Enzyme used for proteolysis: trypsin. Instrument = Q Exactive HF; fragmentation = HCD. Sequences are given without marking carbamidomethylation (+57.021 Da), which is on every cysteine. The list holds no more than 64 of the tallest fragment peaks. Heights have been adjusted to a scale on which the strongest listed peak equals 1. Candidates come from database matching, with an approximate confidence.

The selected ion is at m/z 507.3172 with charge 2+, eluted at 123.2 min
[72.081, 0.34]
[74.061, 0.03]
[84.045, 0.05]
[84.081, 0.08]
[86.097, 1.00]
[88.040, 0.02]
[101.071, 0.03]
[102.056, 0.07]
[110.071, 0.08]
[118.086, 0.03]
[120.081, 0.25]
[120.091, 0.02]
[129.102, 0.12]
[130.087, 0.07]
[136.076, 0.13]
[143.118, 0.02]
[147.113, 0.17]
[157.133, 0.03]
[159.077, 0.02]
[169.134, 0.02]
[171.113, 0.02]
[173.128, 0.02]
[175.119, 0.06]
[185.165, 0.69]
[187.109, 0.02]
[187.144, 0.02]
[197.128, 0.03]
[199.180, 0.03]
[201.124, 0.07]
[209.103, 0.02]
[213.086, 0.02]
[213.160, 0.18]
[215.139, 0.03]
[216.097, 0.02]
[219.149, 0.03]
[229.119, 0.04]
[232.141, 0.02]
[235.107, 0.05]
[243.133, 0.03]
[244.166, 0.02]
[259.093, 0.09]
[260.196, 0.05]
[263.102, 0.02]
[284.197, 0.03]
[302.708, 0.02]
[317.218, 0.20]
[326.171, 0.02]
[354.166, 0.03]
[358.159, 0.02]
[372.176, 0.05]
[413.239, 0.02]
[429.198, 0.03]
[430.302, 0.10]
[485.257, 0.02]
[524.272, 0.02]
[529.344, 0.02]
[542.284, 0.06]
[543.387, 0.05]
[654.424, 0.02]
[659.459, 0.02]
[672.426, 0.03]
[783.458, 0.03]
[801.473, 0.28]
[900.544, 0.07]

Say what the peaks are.
V immonium (72.081); E-H2O immonium (84.045); K-NH3 immonium (84.081); L/I immonium (86.097); E immonium (102.056); y1-H2O (129.102); y1-NH3 (130.087); int LG-CO (143.118); y1 (147.113); int LG (171.113); a2 (185.165); int VE-CO (201.124); b2 (213.160); int EI-CO (215.139); int VE (229.119); int EI (243.133); int EE (259.093); y2 (260.196); int ILG (284.197); y3 (317.218); int EEI-H2O (354.166); int VEE (358.159); int EEI (372.176); int EILG (413.239); y4 (430.302); int EEIL (485.257); y5 (543.387); y6-H2O (654.424); y6 (672.426); y7-H2O (783.458); y7 (801.473); y8 (900.544)

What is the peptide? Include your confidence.
LVEEILGLK
Confidence: very high, 99%

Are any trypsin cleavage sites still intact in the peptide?
There are none.

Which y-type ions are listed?
y1, y2, y3, y4, y5, y6, y7 and y8.

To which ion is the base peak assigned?
m/z 86.097 = L/I immonium; the immonium ion of leucine or isoleucine.

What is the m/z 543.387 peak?
It is y5 at m/z 543.387: the last 5 residues (ILGLK), charge 1+.